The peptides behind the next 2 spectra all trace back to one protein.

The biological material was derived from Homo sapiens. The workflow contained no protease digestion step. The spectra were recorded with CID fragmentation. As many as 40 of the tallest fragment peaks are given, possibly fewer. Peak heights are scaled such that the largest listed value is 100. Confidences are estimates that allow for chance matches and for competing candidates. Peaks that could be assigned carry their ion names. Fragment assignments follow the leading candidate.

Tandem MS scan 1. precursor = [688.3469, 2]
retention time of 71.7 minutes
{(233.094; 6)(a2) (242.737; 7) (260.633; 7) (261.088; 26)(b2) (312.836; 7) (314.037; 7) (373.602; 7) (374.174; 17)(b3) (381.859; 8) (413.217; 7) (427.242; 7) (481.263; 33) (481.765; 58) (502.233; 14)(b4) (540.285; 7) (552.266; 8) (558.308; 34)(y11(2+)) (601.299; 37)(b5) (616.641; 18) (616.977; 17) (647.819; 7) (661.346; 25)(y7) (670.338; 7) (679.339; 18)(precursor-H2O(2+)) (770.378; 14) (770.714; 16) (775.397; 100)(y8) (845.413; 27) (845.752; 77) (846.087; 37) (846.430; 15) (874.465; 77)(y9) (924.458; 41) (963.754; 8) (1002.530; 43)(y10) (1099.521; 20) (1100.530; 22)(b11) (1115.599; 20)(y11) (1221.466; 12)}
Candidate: MEIQVNGGTVAEK
Estimated probability: 0.99

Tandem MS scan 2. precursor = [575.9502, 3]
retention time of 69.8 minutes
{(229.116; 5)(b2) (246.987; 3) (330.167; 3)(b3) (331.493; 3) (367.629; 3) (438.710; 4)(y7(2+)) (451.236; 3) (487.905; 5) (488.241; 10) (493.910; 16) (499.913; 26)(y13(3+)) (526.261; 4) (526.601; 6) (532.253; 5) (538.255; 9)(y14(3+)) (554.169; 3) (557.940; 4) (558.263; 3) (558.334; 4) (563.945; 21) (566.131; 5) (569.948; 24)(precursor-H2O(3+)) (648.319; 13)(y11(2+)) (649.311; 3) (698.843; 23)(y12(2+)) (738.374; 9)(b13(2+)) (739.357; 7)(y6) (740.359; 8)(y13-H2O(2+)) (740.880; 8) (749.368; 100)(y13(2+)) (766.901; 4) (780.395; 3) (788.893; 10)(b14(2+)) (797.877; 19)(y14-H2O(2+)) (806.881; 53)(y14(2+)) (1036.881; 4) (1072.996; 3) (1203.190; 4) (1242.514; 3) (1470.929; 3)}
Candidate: IDTTSKFGHGRFQTM
Estimated probability: 0.99

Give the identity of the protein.
Large ribosomal subunit protein uL3 (RPL3, P39023).

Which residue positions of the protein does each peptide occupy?
MEIQVNGGTVAEK (181-193), IDTTSKFGHGRFQTM (368-382).

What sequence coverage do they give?
Sequence coverage is 7% (28 of 403 residues).